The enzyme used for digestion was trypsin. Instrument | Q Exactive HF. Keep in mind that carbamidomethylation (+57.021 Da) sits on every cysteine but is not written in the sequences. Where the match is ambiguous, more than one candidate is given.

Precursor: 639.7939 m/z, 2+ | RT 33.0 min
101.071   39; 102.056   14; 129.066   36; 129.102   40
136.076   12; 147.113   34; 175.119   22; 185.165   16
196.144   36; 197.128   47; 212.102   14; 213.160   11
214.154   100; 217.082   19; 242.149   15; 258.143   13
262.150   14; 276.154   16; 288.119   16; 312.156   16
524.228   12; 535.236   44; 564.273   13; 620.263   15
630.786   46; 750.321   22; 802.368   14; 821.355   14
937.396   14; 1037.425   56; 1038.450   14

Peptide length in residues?
A total of 12 residues.

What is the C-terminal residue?
The residue is lysine (K).

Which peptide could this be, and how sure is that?
QISEASQSGDEK (confidence 99%)

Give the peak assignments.
a1 101.071 | imm(E) 102.056 | y1-H2O 129.102 | y1 147.113 | a2 214.154 | int. SE 217.082 | b2 242.149 | y2-H2O 258.143 | y2 276.154 | int. SEA 288.119 | b3-NH3 312.156 | y5 535.236 | precursor-H2O(2+) 630.786 | y7 750.321 | y8 821.355 | y10 1037.425

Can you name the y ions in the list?
y1, y2, y5, y7, y8 and y10.

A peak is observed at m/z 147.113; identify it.
m/z: 147.113 | Ion: y1 | Description: the last residue (K), charge 1+

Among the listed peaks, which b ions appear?
b2.

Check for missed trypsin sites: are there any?
Zero.